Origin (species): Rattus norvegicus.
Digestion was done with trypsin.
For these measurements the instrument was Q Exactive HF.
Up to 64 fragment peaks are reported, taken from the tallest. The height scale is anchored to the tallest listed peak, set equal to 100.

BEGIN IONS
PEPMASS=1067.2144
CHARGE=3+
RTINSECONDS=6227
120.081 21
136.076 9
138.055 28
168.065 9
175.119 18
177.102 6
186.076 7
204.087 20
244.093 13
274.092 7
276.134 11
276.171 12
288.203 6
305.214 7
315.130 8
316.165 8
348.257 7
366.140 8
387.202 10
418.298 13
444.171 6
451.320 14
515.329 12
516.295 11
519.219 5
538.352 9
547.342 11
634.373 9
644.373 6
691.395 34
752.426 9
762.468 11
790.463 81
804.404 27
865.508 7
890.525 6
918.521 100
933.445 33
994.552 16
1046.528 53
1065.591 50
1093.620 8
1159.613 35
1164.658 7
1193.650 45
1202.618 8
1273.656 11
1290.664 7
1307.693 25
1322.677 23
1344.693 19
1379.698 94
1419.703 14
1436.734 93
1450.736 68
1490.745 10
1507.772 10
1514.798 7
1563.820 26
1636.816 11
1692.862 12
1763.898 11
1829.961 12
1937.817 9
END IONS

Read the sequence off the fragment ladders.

The precursor is at m/z 1067.2144, its charge is 3+, and its neutral mass is 3198.621 Da.

y series, C-terminal residue first, counted from water plus a proton (19.018):
y1 175.119: +156.101 = R
y2 288.203: +113.084 = L/I
y4 515.329: +227.126 = a gap that could be A + R, or L/I + N, or Q + V
y5 644.373: +129.044 = E
y6 804.404: +160.031 = C(+57.02)
y7 933.445: +129.041 = E
y8 1046.528: +113.083 = L/I
y9 1159.613: +113.085 = L/I
y10 1322.677: +163.064 = Y
y11 1379.698: +57.021 = G
y12 1450.736: +71.038 = A
y13 1563.820: +113.084 = L/I
y14 1692.862: +129.042 = E
y15 1763.898: +71.036 = A
From: last y ion; to: whole peptide (MH+); difference: 1435.73 = an unresolved gap

b ions, from the N-terminus, starting at a proton (1.007):
b1 418.298: +417.291 = L/I with the terminal +304.21
b2 547.342: +129.044 = E
b3 634.373: +87.031 = S
b4 691.395: +57.022 = G
b5 790.463: +99.068 = V
b6 918.521: +128.058 = Q
b7 1065.591: +147.070 = F
b8 1193.650: +128.059 = Q
b9 1307.693: +114.043 = N
b10 1436.734: +129.041 = E
b11 1507.772: +71.038 = A
b12 1636.816: +129.044 = E

Combined: [TMTpro]-LESGVQFQNEAELAGYLLEC[Carbamidomethyl]E[227.126]LR. These steps give only the mass of each gap. L stands for leucine or isoleucine, which have the same mass.

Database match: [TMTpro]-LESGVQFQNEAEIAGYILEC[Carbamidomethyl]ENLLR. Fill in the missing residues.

227.126: NL, 227.127 by calculation
Peptide mass: 3198.619 Da (calculated).

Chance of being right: 0.99
Assigned peaks: immonium F (120.08), immonium Y (136.08), y1 (175.12), int NE (244.09), int QF (276.13), y2 (288.20), whole tag (305.21), int NEA (315.13), b1 (418.30), int NEAE (444.17), y4 (515.33), int FQNE (519.22), b2 (547.34), b3 (634.37), y5 (644.37), b4 (691.40), a5 (762.47), b5 (790.46), y6 (804.40), a6 (890.53), b6 (918.52), y7 (933.45), y8 (1046.53), b7 (1065.59), y9 (1159.61), b8 (1193.65), b9-17 (1290.66), b9 (1307.69), y10 (1322.68), y11 (1379.70), b10-17 (1419.70), b10 (1436.73), y12 (1450.74), b11-17 (1490.75), b11 (1507.77), y13 (1563.82), b12 (1636.82), y14 (1692.86), y15 (1763.90)